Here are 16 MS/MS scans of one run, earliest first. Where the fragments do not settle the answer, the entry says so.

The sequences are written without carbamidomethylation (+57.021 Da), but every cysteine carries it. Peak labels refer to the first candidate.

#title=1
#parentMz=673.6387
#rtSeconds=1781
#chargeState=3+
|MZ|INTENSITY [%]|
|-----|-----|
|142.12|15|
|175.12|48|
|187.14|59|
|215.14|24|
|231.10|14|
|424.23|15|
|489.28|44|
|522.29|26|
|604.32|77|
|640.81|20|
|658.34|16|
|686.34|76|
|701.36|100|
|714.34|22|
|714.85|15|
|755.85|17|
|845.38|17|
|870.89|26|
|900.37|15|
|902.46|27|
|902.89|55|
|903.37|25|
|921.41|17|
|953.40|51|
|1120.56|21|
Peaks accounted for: y1 at 175.12; a2 at 187.14; b2 at 215.14; y4 at 489.28; y5 at 604.32; y11++ at 640.81; y6 at 701.36; y12++ at 714.34; y14++ at 845.38; y15++ at 902.89; y16-CH4SO++ at 921.41; y16++ at 953.40; y10 at 1120.56
Likeliest peptide: ITDN[Deamidated]M[Oxidation]FCAGYKPDEGKR
ID confidence: 98%

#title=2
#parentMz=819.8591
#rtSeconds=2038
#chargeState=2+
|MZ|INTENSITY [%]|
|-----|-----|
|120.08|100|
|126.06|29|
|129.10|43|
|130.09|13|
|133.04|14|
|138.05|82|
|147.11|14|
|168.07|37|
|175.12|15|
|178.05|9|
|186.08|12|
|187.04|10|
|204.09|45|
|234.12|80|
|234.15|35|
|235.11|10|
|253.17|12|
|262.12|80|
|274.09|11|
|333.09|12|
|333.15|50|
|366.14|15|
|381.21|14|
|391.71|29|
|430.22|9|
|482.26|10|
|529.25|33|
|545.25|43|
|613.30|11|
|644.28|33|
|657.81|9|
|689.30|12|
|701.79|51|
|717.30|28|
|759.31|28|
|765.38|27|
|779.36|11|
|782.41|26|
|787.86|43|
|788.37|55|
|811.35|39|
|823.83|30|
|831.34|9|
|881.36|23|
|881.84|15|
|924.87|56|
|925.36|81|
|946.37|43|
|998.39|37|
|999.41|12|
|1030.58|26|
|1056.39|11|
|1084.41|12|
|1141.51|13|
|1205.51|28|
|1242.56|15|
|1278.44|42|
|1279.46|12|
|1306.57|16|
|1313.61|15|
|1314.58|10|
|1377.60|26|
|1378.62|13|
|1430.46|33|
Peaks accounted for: immonium F at 120.08; y1-H2O at 129.10; y1-NH3 at 130.09; y1 at 147.11; a2 at 234.12; y2 at 234.15; b2 at 262.12; b3 at 333.15; y3 at 381.21; y4 at 482.26; y5 at 613.30; y12++ at 689.30; parent-CH4SO++ at 787.86; parent-NH3++ at 811.35; y10-CH4SO at 1141.51; y10 at 1205.51; y11-CH4SO at 1242.56; y11 at 1306.57; y12-CH4SO at 1313.61; y12 at 1377.60
Likeliest peptide: NFATSN[Deamidated]KM[Oxidation]DMTFSK
ID confidence: 90%

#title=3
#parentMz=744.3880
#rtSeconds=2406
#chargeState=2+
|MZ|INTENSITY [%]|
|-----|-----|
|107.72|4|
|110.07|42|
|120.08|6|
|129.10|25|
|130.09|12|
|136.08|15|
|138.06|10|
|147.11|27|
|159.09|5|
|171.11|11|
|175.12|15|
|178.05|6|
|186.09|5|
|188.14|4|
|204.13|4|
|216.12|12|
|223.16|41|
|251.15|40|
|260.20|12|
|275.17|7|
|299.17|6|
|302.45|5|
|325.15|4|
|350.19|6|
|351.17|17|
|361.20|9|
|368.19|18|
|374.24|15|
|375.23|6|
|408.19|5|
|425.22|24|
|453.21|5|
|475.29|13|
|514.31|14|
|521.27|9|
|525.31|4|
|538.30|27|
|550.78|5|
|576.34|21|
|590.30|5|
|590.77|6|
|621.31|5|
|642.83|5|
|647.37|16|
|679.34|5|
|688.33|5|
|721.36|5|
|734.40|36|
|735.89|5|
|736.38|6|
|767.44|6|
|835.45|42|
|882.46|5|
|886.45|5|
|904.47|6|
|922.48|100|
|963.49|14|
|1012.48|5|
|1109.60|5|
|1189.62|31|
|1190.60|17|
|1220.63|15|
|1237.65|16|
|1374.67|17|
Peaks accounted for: y1-H2O at 129.10; y1-NH3 at 130.09; y1 at 147.11; b2 at 171.11; int. GQ at 186.09; y2 at 260.20; b3 at 299.17; y3 at 374.24; a5 at 425.22; b5 at 453.21; y4 at 475.29; y5 at 576.34; y6 at 647.37; y14-NH3++ at 679.34; y7 at 734.40; y8 at 835.45; y9-H2O at 904.47; y9 at 922.48; y14 at 1374.67
Likeliest peptide: IGQD[Dehydrated]GISTSATTNLK
ID confidence: 85%

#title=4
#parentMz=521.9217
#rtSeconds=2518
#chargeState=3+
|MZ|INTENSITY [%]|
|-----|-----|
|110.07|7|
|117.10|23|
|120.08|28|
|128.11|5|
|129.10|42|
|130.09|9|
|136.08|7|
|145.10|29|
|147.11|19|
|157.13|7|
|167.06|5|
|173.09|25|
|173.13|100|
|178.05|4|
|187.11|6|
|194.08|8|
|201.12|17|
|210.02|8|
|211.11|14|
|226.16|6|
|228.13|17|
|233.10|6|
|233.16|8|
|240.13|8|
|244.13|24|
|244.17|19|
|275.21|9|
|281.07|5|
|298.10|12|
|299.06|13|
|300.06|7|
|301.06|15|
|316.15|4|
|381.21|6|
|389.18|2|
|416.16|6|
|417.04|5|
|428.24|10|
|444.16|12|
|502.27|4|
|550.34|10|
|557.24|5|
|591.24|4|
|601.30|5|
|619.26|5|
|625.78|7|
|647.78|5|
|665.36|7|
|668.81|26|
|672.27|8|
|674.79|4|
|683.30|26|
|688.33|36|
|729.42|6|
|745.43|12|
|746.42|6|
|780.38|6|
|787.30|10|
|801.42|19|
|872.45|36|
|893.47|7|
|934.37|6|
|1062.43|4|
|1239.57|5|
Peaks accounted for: y1-H2O at 129.10; y1-NH3 at 130.09; y1 at 147.11; y3++ at 187.11; y2-H2O at 226.16; b2-H2O at 240.13; y2 at 244.17; b5 at 591.24; y6 at 801.42
Likeliest peptide: KEN[Deamidated]M[Oxidation]AATNWKEPK
ID confidence: 50%

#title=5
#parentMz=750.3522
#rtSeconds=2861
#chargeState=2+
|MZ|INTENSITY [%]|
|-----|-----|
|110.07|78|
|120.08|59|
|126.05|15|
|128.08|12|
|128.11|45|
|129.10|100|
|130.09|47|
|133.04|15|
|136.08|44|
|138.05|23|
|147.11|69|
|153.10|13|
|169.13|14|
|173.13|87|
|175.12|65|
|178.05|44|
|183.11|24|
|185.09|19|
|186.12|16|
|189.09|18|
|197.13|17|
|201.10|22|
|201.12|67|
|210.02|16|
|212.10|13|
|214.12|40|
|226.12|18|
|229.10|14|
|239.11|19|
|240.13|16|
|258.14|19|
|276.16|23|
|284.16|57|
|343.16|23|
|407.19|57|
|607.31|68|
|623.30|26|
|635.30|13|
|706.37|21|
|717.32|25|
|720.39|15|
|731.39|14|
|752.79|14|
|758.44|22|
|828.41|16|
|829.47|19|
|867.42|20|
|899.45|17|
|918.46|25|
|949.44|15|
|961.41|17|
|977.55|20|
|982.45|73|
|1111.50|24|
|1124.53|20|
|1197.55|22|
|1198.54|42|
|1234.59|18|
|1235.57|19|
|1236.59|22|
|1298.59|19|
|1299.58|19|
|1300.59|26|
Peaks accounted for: y1-H2O at 129.10; y1-NH3 at 130.09; y1 at 147.11; a2 at 173.13; b2-H2O at 183.11; b2 at 201.12; y2-H2O at 258.14; y2 at 276.16; b3-H2O at 284.16; y3 at 407.19; y5 at 607.31; y6 at 720.39; y7 at 867.42; y8-CH4SO at 918.46; y8 at 982.45; y9 at 1111.50; y10 at 1198.54; y11 at 1299.58; y11 M+1 at 1300.59
Likeliest peptide: VTTSQ[Deamidated]DM[Oxidation]LSIMEK
ID confidence: 99%

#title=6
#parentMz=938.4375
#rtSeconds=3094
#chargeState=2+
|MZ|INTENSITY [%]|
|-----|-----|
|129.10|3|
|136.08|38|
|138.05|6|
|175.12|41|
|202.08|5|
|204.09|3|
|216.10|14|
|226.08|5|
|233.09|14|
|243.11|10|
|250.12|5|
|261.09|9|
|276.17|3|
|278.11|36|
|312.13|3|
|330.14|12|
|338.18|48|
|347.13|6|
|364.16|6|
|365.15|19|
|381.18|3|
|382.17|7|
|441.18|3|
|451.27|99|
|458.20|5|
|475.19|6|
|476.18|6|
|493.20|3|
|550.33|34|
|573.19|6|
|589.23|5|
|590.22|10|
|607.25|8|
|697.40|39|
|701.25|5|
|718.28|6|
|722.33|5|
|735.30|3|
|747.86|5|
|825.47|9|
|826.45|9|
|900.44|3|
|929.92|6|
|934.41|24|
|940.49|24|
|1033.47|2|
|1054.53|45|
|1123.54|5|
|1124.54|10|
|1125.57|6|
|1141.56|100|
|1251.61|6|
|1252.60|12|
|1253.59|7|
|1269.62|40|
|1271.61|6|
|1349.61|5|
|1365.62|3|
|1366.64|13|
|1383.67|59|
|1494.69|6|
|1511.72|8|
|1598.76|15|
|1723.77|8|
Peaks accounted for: immonium Y at 136.08; y1 at 175.12; int. NS at 202.08; int. SQ at 216.10; int. QN at 243.11; a2 at 250.12; b2-NH3 at 261.09; b2 at 278.11; int. NSQ-H2O at 312.13; int. NSQ at 330.14; y2 at 338.18; b3-H2O at 347.13; b3 at 365.15; y3 at 451.27; int. SQNQ at 458.20; b4-H2O at 475.19; b4-NH3 at 476.18; b4 at 493.20; y4 at 550.33; b5-H2O at 589.23; b5-NH3 at 590.22; b5 at 607.25; y5 at 697.40; b6-NH3 at 718.28; y6 at 826.45; parent-NH3++ at 929.92; y7 at 940.49; y8 at 1054.53; y9-NH3 at 1124.54; y9 at 1141.56; y10-H2O at 1251.61; y10-NH3 at 1252.60; y10 at 1269.62; y11-NH3 at 1366.64; y11 at 1383.67; y12-NH3 at 1494.69; y12 at 1511.72; y13 at 1598.76
Likeliest peptide: YNSQNQSNNQ[Deamidated]FVLYR
ID confidence: 80%
Not ruled out: YNSQNQSNN[Deamidated]QFVLYR [20%]

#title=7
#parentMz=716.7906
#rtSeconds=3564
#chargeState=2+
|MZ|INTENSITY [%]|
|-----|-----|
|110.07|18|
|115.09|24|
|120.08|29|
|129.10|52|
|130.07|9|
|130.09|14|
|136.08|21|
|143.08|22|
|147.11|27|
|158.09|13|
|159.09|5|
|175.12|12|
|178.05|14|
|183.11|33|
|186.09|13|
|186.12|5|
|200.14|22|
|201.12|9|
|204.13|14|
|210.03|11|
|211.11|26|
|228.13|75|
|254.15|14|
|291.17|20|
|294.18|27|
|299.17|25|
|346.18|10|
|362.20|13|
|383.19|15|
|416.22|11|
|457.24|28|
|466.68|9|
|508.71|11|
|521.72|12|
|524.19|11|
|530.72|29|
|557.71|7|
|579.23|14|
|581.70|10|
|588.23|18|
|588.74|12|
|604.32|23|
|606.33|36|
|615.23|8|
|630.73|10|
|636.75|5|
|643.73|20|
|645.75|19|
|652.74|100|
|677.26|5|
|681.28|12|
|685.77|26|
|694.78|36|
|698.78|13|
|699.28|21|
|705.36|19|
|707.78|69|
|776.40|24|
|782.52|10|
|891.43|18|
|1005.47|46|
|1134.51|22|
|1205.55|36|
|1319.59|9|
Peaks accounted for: a2 at 115.09; immonium F at 120.08; y1-H2O at 129.10; y1-NH3 at 130.09; b2 at 143.08; y1 at 147.11; immonium W at 159.09; y2-H2O at 186.12; y2 at 204.13; y3 at 291.17; y4 at 362.20; y9-H2O++ at 521.72; y9++ at 530.72; y10-H2O++ at 579.23; y6 at 606.33; y11-H2O++ at 636.75; y11++ at 645.75; y12++ at 681.28; parent-H2O++ at 707.78
Likeliest peptide: AADDTWEPFASGK + a calcium ion in place of two protons (+37.947 Da) (site open)
ID confidence: 90%

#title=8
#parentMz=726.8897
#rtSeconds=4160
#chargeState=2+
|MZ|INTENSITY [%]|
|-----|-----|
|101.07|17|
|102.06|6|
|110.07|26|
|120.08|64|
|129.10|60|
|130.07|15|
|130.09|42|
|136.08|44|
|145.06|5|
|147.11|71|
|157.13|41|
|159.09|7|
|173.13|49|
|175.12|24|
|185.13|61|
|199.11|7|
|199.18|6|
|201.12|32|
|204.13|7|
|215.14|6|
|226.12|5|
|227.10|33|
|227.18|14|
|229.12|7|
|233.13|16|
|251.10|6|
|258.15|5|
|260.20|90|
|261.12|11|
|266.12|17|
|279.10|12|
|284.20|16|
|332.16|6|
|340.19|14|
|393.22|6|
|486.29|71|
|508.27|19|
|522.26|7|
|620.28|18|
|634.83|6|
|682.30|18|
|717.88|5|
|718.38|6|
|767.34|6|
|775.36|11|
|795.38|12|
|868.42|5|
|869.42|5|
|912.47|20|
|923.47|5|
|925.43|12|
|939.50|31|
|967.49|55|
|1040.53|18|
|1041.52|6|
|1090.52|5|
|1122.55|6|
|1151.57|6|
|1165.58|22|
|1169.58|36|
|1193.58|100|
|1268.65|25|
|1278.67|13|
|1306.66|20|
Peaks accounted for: none made
Likeliest peptide: unassigned

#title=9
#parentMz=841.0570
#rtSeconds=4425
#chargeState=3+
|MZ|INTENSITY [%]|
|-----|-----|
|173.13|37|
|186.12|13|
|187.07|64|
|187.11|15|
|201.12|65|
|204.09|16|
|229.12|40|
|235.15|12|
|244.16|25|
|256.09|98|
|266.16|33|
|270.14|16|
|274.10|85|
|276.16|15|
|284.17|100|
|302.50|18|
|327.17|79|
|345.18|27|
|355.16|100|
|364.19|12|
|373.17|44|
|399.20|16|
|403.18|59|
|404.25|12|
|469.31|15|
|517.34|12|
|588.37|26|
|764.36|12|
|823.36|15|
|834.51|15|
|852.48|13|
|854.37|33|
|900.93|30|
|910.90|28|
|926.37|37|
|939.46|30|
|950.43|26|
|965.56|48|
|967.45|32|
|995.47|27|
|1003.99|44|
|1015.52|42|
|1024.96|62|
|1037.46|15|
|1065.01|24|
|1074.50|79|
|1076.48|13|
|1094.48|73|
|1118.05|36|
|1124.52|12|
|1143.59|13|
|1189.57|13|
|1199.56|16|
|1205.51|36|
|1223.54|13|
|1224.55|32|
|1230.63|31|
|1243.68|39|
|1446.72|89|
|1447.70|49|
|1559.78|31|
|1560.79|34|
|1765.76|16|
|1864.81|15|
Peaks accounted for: b15++ at 823.36; y16++ at 910.90; b19++ at 1094.48
Likeliest peptide: MDRPLSSSAEAEEELEWQVASR with an M+1 precursor
ID confidence: 50%
Not ruled out: REHTHPSM[Oxidation]HRDGPPLLENAHSS [5%]; MDRPLSSSAEAEEELEWQ[Deamidated]VASR [5%]

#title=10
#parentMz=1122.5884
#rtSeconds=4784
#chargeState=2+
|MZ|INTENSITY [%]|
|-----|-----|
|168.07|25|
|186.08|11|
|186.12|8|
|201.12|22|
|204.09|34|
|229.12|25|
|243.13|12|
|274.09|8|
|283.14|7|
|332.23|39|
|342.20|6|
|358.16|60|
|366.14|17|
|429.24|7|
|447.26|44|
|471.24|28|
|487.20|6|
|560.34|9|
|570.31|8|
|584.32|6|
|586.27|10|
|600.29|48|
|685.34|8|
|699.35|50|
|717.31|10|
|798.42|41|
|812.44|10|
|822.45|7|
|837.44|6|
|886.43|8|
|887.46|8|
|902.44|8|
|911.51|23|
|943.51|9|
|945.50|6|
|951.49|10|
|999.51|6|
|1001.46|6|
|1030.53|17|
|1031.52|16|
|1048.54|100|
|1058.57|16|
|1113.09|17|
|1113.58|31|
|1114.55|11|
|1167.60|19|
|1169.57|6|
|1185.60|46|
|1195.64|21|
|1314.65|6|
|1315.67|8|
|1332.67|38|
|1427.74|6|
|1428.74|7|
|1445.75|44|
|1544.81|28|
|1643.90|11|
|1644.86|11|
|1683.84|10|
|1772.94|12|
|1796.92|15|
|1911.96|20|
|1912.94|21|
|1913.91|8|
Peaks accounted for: int. GK at 186.12; a2 at 201.12; b2 at 229.12; int. LE at 243.13; y3 at 332.23; int. IEV at 342.20; b3 at 358.16; y4-H2O at 429.24; y4 at 447.26; b4 at 471.24; y5 at 560.34; b5 at 600.29; b6 at 699.35; int. PNYNIN[Deamidated] at 717.31; b7 at 798.42; y14++ at 822.45; y7 at 837.44; b8 at 911.51; y16++ at 943.51; y8 at 951.49; y17-NH3++ at 999.51; y9-NH3 at 1031.52; y9 at 1048.54; b9 at 1058.57; parent-H2O++ at 1113.09; parent-NH3++ at 1113.58; y10 at 1185.60; b10 at 1195.64; y11 at 1332.67; y12 at 1445.75; y13 at 1544.81; b14 at 1683.84; y15 at 1772.94; b15 at 1796.92
Likeliest peptide: DLEIEVVLFHPNYNIN[Deamidated]GKK with an M+1 precursor
ID confidence: 90%

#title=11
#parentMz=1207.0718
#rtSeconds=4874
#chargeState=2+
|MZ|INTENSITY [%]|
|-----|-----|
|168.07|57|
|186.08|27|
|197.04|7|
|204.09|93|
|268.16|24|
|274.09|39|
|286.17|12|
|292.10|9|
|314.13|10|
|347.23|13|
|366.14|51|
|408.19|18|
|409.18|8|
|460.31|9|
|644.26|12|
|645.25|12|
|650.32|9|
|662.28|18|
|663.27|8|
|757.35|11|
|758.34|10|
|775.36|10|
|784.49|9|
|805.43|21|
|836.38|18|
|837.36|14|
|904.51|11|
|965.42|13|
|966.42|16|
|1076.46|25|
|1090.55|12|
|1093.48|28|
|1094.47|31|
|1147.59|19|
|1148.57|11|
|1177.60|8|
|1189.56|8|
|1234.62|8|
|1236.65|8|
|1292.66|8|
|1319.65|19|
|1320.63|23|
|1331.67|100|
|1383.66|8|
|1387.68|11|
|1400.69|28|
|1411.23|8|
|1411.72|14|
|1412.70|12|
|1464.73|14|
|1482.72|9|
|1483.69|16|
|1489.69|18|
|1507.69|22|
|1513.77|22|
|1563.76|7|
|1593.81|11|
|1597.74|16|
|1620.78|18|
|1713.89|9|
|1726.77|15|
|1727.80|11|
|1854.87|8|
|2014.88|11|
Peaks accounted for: b3-H2O at 268.16; b3 at 286.17; y3 at 408.19; y5 at 650.32; y7 at 836.38; y8 at 965.42; b9-NH3 at 1076.46; b9 at 1093.48; y9 at 1094.47; b10-NH3 at 1189.56; b11 at 1319.65; y11 at 1320.63; y12 at 1483.69; y13 at 1597.74; y14 at 1726.77; y15 at 1854.87; y16 at 2014.88
Likeliest peptide: VSVLCQENYLIQ[Deamidated]EGEEITCK
ID confidence: 80%
Not ruled out: VSVLCQEN[Deamidated]YLIQEGEEITCK [15%]

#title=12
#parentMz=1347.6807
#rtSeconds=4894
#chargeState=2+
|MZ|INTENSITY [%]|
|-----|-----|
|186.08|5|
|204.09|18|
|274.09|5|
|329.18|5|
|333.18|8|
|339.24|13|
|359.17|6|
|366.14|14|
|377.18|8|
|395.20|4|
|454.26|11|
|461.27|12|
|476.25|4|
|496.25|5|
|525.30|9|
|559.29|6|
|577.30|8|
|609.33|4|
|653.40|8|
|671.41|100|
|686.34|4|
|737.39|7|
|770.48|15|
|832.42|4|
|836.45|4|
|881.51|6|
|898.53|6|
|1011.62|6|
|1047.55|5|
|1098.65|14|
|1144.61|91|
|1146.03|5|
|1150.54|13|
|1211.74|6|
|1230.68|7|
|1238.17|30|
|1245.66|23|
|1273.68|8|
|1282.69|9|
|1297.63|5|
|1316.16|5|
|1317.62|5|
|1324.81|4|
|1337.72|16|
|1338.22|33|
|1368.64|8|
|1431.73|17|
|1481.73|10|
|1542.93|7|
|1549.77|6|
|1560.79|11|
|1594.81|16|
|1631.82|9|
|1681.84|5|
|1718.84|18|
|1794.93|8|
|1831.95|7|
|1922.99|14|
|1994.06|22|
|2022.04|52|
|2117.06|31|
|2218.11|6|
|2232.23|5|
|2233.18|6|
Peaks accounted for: int. TQV at 329.18; b3-H2O at 359.17; b3 at 377.18; y3 at 395.20; b4 at 476.25; y4 at 496.25; b5-H2O at 559.29; b5 at 577.30; y5 at 609.33; y6 at 737.39; y7 at 836.45; y9 at 1047.55; y10 at 1144.61; y11 at 1245.66; y12 at 1431.73; y13 at 1560.79; y14 at 1631.82; y15 at 1718.84; y16 at 1831.95; y19 at 2117.06; y20 at 2218.11
Likeliest peptide: FTQVTPTSLSAQ[Deamidated]WTPPNVQLTGYR with an M+1 precursor
ID confidence: 90%

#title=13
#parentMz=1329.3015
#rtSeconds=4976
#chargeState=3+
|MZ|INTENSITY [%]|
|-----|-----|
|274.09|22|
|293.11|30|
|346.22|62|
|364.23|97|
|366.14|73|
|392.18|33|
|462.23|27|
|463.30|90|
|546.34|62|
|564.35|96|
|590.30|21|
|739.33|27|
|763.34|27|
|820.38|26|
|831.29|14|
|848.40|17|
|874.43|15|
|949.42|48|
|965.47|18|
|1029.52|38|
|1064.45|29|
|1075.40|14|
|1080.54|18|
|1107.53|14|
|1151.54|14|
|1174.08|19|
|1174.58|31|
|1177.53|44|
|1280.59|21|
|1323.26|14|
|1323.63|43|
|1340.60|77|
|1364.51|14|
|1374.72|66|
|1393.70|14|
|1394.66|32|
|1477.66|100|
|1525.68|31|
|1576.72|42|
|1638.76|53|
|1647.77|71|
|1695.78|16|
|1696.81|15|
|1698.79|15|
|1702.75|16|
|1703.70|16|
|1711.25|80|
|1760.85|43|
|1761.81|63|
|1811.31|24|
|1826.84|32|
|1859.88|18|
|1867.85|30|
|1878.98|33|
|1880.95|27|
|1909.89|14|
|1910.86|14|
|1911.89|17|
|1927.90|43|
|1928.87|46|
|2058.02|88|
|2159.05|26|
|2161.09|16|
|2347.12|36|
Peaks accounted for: b3-H2O at 346.22; b3 at 364.23; int. YLD at 392.18; y3 at 462.23; b4 at 463.30; b5-H2O at 546.34; b5 at 564.35; y4 at 590.30; y11++ at 739.33; b14++ at 763.34; y6 at 820.38; b16++ at 848.40; y7 at 949.42; b9 at 965.47; y17++ at 1029.52; y8 at 1064.45; b11 at 1151.54; y20++ at 1174.08; y20++ M+1 at 1174.58; y9 at 1177.53; b12 at 1280.59; y10 at 1340.60; y11 at 1477.66; b14 at 1525.68; y12 at 1576.72; b15 at 1638.76; y13 at 1647.77; b16 at 1695.78; y30-NH3++ at 1702.75; y30++ at 1711.25; y14 at 1760.85; y31++ at 1761.81; y32++ at 1811.31; b17 at 1826.84; y33++ at 1867.85; b18-H2O at 1909.89; b18-NH3 at 1910.86; b18 at 1927.90; y17 at 2058.02; y18 at 2159.05; y20 at 2347.12
Likeliest peptide: HLIVTPSGCGEQ[Deamidated]NMIGMTPTVIAVHYLDETEQWEK with an M+1 precursor
ID confidence: 80%
Not ruled out: HLIVTPSGCGEQN[Deamidated]MIGMTPTVIAVHYLDETEQWEK with an M+1 precursor [5%]

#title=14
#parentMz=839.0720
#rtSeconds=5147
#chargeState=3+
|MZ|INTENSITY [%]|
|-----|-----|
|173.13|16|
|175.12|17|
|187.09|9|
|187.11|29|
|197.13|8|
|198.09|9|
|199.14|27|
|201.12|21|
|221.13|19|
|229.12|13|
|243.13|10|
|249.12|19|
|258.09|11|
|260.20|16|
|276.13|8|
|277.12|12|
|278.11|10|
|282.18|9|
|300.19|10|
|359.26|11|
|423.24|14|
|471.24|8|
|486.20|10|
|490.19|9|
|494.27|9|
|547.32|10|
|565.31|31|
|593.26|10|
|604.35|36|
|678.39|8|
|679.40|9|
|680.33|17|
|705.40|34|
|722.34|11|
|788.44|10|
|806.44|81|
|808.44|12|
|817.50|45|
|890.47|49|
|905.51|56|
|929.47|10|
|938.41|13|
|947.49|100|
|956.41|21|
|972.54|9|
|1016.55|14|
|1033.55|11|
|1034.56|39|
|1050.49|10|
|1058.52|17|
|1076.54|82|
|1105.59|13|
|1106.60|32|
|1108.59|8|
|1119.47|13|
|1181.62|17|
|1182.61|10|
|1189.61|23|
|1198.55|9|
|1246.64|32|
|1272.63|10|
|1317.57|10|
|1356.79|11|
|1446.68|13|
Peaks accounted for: b2 at 199.14; y2 at 260.20; b3-H2O at 282.18; b3 at 300.19; y3 at 359.26; y5 at 547.32; y6 at 604.35; y7 at 705.40; y8-H2O at 788.44; y8 at 806.44; y9 at 905.51; b8-H2O at 938.41; b8 at 956.41; y10-H2O at 1016.55; y10 at 1034.56; b9 at 1119.47; y11 at 1181.62
Likeliest peptide: VVTFCDYAYNTFQ[Deamidated]VTTGGMVLK
ID confidence: 90%
Not ruled out: VVTFCDYAYNTFQVTTGGMVLK with an M+1 precursor [10%]

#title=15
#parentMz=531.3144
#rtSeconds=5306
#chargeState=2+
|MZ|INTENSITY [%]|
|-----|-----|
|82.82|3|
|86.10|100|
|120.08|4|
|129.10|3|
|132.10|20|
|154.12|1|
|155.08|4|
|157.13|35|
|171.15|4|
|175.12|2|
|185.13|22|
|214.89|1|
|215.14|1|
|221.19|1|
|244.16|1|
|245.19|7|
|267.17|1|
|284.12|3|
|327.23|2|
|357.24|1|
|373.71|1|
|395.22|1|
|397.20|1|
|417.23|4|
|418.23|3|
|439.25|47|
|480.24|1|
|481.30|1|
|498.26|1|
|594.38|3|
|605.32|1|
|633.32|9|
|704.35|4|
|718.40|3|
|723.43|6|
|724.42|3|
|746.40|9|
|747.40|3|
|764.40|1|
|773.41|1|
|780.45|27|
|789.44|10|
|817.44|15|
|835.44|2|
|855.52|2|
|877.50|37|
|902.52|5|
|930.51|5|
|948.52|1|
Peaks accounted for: none made
Likeliest peptide: no peptide assigned

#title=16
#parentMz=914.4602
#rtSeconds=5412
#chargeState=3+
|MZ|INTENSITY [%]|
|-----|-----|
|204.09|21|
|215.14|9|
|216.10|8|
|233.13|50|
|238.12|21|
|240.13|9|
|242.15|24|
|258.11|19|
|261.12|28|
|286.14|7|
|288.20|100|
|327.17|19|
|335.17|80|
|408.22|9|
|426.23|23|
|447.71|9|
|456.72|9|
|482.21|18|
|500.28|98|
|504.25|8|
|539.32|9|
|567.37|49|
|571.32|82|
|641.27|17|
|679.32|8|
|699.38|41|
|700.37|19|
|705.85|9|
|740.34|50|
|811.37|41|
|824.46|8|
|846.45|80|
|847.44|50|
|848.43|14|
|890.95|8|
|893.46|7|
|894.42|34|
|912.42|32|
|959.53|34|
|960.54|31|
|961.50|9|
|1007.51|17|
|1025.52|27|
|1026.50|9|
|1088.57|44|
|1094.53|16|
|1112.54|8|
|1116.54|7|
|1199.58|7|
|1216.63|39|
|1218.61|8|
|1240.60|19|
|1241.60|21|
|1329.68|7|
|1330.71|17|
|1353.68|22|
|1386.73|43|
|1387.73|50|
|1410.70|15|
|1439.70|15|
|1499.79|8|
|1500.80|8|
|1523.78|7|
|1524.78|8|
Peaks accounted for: int. TL at 215.14; int. SQ at 216.10; int. QL at 242.15; y2 at 288.20; b8-H2O++ at 447.71; b8++ at 456.72; y4 at 500.28; b9-H2O++ at 504.25; y5 at 571.32; b5 at 641.27; y6 at 699.38; b13++ at 705.85; b6 at 740.34; b7 at 811.37; y7 at 846.45; b8-CH4SO at 848.43; b8-H2O at 894.42; b8 at 912.42; y8 at 959.53; b9-CH4SO at 961.50; b9-H2O at 1007.51; b9 at 1025.52; y9 at 1088.57; b10-H2O at 1094.53; b10 at 1112.54; b22-NH3++ at 1218.61; b11 at 1240.60; b11 M+1 at 1241.60; y11 at 1330.71; b12 at 1353.68; y12 at 1387.73; b13 at 1410.70; y13 at 1500.80; b14 at 1523.78; b14 M+1 at 1524.78
Likeliest peptide: HQM[Oxidation]DLVATLSQLGLQ[Deamidated]ELFQAPDLR with an M+1 precursor
ID confidence: 90%

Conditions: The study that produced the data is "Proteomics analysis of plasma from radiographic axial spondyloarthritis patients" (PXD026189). Derived from Homo sapiens. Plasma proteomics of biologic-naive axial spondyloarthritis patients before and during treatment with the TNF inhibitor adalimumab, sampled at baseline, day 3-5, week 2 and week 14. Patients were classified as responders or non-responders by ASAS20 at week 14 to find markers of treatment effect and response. Protease: trypsin. What were the spectra measured on? Q Exactive HF.